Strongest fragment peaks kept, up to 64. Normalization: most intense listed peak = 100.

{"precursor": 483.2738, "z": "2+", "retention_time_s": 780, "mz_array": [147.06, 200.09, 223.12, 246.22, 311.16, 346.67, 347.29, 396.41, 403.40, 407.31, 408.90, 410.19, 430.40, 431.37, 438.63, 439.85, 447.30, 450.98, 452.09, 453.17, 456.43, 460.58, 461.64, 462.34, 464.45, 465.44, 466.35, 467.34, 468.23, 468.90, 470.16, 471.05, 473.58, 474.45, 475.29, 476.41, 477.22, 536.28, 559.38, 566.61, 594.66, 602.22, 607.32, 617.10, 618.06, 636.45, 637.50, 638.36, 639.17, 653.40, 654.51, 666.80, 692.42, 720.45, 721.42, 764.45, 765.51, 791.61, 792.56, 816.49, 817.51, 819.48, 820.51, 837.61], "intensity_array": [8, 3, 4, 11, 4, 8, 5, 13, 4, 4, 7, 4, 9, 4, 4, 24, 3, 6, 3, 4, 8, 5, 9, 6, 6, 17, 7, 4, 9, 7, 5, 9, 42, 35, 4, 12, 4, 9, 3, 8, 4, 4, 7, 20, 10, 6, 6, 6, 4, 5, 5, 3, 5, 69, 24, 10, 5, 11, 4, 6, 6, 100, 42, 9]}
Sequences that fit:
  SYREALVK [fairly confident]
Modifications: none; Formula: C43H72N12O13; Calculated monoisotopic mass: 964.5342 Da; Precursor error: -1.2 ppm; Bonds covered: 6 of 7; From protein: Histidine--tRNA ligase (hisS, O32039); Neutral mass: 964.533 Da
Marked peaks: 147.06 -> y1; 223.12 -> a2; 246.22 -> y2; 407.31 -> b3; 430.40 -> y4; 431.37 -> y4 isotope; 439.85 -> y7++; 536.28 -> b4; 559.38 -> y5; 607.32 -> b5; 692.42 -> a6; 720.45 -> b6; 721.42 -> b6 isotope; 819.48 -> b7; 820.51 -> b7 isotope

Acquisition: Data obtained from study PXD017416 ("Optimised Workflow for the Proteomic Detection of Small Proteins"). Sample: Bacillus subtilis subsp. subtilis str. 168. Conditions of this sample: strain: 168 trp+; material: cells (intracellular proteins); extract: Lys-C digest; method: LTQ Orbitrap Elite, CID. Acquired with CID fragmentation. Expect fragment mass errors of up to 0.5 m/z.